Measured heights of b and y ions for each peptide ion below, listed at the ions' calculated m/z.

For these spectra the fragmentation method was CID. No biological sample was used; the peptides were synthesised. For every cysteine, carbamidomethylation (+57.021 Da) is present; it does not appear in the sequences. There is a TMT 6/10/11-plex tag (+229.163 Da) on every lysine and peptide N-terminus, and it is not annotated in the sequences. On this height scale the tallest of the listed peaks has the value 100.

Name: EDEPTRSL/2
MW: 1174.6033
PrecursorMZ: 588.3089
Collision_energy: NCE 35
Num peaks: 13
219.134 2 y2
359.213 9 b1
375.235 1 y3
474.240 100 b2
476.283 2 y4
479.246 34 b6++
522.762 11 b7++
573.336 53 y5
603.282 44 b3
700.335 1 b4
702.378 66 y6
801.383 7 b5
817.405 7 y7

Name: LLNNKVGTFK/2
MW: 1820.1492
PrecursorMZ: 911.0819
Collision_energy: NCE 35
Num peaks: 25
343.254 25 b1
376.276 34 y1
456.338 23 b2
521.345 2 b5++
523.344 37 y2
569.373 12 y6++
570.381 21 b3
624.392 17 y3
626.395 22 y7++
649.913 12 b8++
681.413 100 y4
683.416 19 y8++
684.424 17 b4
723.448 5 b9++
739.958 64 y9++
780.482 48 y5
1041.682 45 b5
1137.740 19 y6
1140.750 63 b6
1197.772 21 b7
1251.782 23 y7
1298.820 18 b8
1365.825 47 y8
1445.888 30 b9
1478.910 32 y9

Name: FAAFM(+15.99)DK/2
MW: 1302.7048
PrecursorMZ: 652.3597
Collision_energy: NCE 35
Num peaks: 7
376.276 100 y1
377.239 43 b1
448.276 29 b2
519.313 29 b3
638.338 29 y3
927.481 14 y6
928.444 43 b6

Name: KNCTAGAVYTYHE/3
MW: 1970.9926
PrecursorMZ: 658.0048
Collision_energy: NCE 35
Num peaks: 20
285.119 20 y2
431.254 2 b3++
448.183 4 y3
481.778 4 b4++
517.297 8 b5++
545.808 8 b6++
549.230 3 y4
581.326 32 b7++
587.428 3 b1
630.860 73 b8++
636.272 6 y11++
712.294 59 y5
762.916 100 b10++
811.362 1 y6
844.448 59 b11++
882.399 1 y7
912.977 2 b12++
939.421 1 y8
1010.458 1 y9
1161.645 2 b7

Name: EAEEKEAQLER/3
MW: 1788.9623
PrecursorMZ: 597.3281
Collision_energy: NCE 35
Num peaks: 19
175.119 7 y1
304.162 1 y2
359.213 9 b1
417.246 2 y3
430.250 4 b2
523.300 11 b5++
545.304 4 y4
551.825 27 y7++
559.292 13 b3
587.821 25 b6++
616.341 40 y5
623.340 22 b7++
680.867 6 y9++
687.369 65 b8++
688.335 21 b4
716.386 25 y10++
743.911 36 b9++
745.384 11 y6
808.433 100 b10++

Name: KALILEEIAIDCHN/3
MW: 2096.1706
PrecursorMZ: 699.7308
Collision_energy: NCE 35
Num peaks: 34
270.120 4 y2
294.218 1 b1++
329.736 4 b2++
386.278 14 b3++
430.150 14 y3
442.820 24 b4++
499.362 14 b5++
545.177 11 y4
550.737 2 y9++
563.884 31 b6++
587.428 7 b1
607.280 2 y10++
628.405 59 b7++
658.465 12 b2
663.822 15 y11++
684.947 57 b8++
720.364 100 y12++
729.298 11 y6
755.882 1 y13++
771.549 3 b3
777.008 28 b10++
834.521 96 b11++
842.383 7 y7
884.633 4 b4
914.536 21 b12++
971.425 8 y8
983.066 2 b13++
997.717 2 b5
1100.468 4 y9
1126.760 2 b6
1213.552 3 y10
1255.803 3 b7
1326.636 1 y11
1368.887 1 b8

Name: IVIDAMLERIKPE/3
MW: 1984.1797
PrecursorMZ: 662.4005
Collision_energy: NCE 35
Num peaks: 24
245.113 12 y2
343.254 27 b1
442.323 29 b2
500.803 6 y6++
555.407 25 b3
557.345 10 y7++
602.371 24 y3
622.865 10 y8++
635.873 24 b9++
670.434 100 b4
692.415 4 b10++
715.455 35 y4
741.471 31 b5
772.439 29 y11++
821.974 100 y12++
871.044 6 b11++
871.556 8 y5
872.511 29 b6
919.571 6 b12++
985.595 10 b7
1000.599 4 y6
1113.683 2 y7
1114.638 18 b8
1383.823 2 b10